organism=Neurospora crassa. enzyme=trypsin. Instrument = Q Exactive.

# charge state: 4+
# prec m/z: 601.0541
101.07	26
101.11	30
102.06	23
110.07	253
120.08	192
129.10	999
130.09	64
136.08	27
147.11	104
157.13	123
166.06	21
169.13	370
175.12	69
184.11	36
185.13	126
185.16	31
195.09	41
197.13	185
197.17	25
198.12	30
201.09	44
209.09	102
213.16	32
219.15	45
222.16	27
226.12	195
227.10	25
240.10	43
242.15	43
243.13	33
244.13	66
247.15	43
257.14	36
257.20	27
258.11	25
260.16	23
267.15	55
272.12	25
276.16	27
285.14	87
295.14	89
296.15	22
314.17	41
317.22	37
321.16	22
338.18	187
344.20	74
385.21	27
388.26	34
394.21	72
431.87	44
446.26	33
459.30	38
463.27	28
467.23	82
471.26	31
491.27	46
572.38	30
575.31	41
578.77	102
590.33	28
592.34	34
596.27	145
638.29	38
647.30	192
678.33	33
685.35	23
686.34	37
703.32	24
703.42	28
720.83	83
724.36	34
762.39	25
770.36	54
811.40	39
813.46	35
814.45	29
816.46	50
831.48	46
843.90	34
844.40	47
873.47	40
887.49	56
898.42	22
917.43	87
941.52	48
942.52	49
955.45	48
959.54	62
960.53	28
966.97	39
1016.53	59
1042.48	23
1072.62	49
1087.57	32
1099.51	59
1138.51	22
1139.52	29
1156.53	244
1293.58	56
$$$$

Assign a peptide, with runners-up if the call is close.
DKKPVFFVFHGGSGSSKEEYR (98%)

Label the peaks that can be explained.
101.11 -> imm(K) | 102.06 -> imm(E) | 110.07 -> imm(H) | 120.08 -> imm(F) | 136.08 -> imm(Y) | 175.12 -> y1 | 226.12 -> b2-18 | 227.10 -> b2-17 | 244.13 -> b2 | 321.16 -> y2-17 | 338.18 -> y2 | 344.20 -> int PVF | 394.21 -> int VFF | 431.87 -> y12^3 | 467.23 -> y3 | 491.27 -> int PVFF | 578.77 -> y11^2 | 596.27 -> y4 | 638.29 -> y12-18^2 | 647.30 -> y12^2 | 720.83 -> y13^2 | 724.36 -> y5 | 770.36 -> y14^2 | 811.40 -> y6 | 843.90 -> y15^2 | 844.40 -> y15^2 13C | 898.42 -> y7 | 917.43 -> y16^2 | 955.45 -> y8 | 966.97 -> y17^2 | 1042.48 -> y9 | 1099.51 -> y10 | 1138.51 -> y11-18 | 1139.52 -> y11-18 13C | 1156.53 -> y11 | 1293.58 -> y12

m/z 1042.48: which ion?
m/z 1042.48 is identified as y9, representing the last 9 residues (SGSSKEEYR), charge 1+.

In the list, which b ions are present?
b2.

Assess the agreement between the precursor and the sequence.
The error is +0.4 ppm, given a calculated m/z of 601.0538.